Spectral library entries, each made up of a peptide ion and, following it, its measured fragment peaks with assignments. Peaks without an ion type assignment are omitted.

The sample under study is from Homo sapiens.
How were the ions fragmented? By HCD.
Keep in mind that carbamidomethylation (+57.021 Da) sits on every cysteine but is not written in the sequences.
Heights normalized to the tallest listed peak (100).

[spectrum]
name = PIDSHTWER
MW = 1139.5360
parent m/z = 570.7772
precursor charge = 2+
"m/z","Rel. Int.","Annotation"
"175.120","20","y1+"
"183.150","94","a2+"
"211.145","43","b2+"
"326.172","31","b3+"
"490.241","6","y3+"
"522.267","6","a5+"
"532.255","6","b5-H2O+"
"550.259","6","b5+"
"591.290","28","y4+"
"633.300","6","b6-H2O+"
"728.352","9","y5+"
"815.385","49","y6+"
"930.412","100","y7+"
Probability correct: 0.99